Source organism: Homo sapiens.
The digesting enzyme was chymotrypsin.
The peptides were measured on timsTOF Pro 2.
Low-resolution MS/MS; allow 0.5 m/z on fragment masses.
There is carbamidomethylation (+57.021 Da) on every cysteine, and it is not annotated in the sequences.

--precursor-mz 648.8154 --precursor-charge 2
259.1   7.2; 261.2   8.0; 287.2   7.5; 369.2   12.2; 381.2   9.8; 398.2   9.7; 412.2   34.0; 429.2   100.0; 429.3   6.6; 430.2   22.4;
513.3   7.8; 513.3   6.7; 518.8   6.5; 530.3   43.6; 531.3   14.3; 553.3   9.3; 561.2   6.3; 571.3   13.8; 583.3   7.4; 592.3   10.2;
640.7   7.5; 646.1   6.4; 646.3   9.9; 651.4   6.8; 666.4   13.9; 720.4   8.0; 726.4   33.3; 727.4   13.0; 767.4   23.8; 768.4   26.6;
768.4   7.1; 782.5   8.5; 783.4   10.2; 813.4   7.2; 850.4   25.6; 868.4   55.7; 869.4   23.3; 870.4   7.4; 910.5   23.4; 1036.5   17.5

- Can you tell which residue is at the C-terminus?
  Asparagine, N.

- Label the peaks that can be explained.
  - y2 +QN, 261.2
- y4 +PA, 429.2
- y5 +T, 530.3
- y7 +PV, 726.4
- y8 +S, 813.4
- y9 +P, 910.5
- b6, 571.3
- b8 +PV, 767.4
- b9 +T, 868.4
- b11 +PA, 1036.5
- y4-NH3, 412.2
- y5-NH3, 513.3
- b4-H2O, 369.2
- b6-H2O, 553.3
- b9-H2O, 850.4
- y5 isotope, 531.3
- y7 isotope, 727.4
- b9 isotope, 869.4

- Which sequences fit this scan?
  MAPSPSPVTPAQN
Reliability: almost certain
Not ruled out: n/a